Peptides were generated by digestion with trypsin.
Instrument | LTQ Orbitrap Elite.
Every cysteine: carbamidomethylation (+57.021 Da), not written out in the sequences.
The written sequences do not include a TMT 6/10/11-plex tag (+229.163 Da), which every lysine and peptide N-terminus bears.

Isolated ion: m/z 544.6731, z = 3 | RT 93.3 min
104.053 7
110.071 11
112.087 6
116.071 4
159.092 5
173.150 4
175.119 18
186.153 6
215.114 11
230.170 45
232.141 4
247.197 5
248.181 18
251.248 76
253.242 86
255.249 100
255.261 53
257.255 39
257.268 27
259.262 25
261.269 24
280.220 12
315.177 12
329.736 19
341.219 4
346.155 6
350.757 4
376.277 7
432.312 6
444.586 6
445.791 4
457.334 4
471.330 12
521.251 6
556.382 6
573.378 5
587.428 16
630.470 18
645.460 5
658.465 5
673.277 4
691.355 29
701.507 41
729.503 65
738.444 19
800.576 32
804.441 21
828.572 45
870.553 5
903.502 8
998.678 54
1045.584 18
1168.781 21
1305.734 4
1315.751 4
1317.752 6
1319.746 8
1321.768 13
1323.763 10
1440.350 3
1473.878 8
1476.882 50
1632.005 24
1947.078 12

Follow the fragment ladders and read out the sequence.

Precursor at m/z 544.6731 and 3+, hence neutral mass 1630.997 Da.

y ladder from the C-terminus, baseline water + proton = 19.018:
y1 175.119: +156.101 = R
y2 232.141: +57.022 = G
y(n) 521.251: +289.110 = a gap that this step does not resolve
y(n) 691.355: +170.104 = a gap that may be A + V, or G + L/I (this step gives no order)
y(n) 804.441: +113.086 = L/I
y(n) 903.502: +99.061 = V
y(n) 1045.584: +142.082 = a gap consistent with A + A
The last y ion falls 586.42 short of MH+, which corresponds to K(+229.16) with the terminal +229.16

b-ion series, N-terminus onward, starting at 1.007 (a proton):
b1 587.428: +586.421 = K(+229.16) with the terminal +229.16
b2 658.465: +71.037 = A
b3 729.503: +71.038 = A
b4 828.572: +99.069 = V
b6 998.678: +170.106 = a gap that may be A + V, or G + L/I (this step gives no order)
b8 1168.781: +170.103 = a gap that may be A + V, or G + L/I (this step gives no order)

Across the two ladders, b 998.678 to the complement of y 691.355: 57.02 = G
Across the two ladders, b 998.678 to the complement of y 521.251: 113.08 = L/I
Across the two ladders, b 1168.781 to the complement of y 521.251: 57.02 = G
Across the two ladders, b 1168.781 to the complement of y 232.141: 232.09 = a gap that may be M + T (this step gives no order)

Reading, N- to C-terminus: KAAVLGLG(232.09 Da)GR (unresolved stretches are given as masses). Each L may be isoleucine.

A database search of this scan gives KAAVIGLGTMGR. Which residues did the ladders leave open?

Gap 232.09 -> TM (232.088)
Its calculated mass is 1630.996 Da, and the precursor gives 1630.997.

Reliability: 0.99
Assigned peaks: 175.12 y(1); 232.14 y(2); 521.25 y(5); 691.36 y(7); 804.44 y(8); 903.50 y(9); 1045.58 y(11); 587.43 b(1); 658.47 b(2); 329.74 b(2)^2; 729.50 b(3); 828.57 b(4); 471.33 b(5)^2; 998.68 b(6); 556.38 b(7)^2; 1168.78 b(8); 215.11 y(2)-NH3; 346.16 y(3)-NH3; 630.47 a(2); 701.51 a(3); 800.58 a(4); 1632.01 parent; 341.22 internal AVIG; 104.05 imm M; 112.09 imm R-NH3; 230.17 cleaved tag